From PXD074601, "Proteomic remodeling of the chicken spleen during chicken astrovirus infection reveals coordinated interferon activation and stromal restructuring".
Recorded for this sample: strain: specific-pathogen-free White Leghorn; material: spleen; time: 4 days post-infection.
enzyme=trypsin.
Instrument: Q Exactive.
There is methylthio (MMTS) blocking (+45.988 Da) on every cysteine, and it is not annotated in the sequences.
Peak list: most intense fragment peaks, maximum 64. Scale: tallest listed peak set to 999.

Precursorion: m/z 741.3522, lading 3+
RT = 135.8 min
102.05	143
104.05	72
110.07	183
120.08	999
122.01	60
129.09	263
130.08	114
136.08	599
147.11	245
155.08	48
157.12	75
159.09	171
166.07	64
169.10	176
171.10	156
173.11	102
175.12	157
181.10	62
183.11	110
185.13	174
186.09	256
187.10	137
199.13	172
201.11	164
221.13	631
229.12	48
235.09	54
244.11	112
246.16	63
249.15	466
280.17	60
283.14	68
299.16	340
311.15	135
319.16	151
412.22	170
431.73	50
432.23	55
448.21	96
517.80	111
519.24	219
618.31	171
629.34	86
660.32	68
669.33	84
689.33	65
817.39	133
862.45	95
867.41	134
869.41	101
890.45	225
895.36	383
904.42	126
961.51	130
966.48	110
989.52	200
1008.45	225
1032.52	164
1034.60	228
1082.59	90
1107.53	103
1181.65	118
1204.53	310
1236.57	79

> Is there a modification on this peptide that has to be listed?
No modifications to list.

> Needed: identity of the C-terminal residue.
The residue is lysine (K).

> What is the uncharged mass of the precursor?
Neutral mass = 3 × (m/z − 1.00728) = 2221.035 Da.

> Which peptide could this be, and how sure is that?
TFPTVNPATGEVICQVAEGDK [0.99]

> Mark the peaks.
imm(E) (102.05) | imm(F) (120.08) | y1 (147.11) | a2 (221.13) | y3 (319.16) | int. PTVN (412.22) | y4 (448.21) | y5 (519.24) | y6 (618.31) | b6 (660.32) | y8 (895.36) | y9 (1008.45) | y10 (1107.53) | y11 (1236.57)

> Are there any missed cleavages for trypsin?
Count: 0.

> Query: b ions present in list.
b6.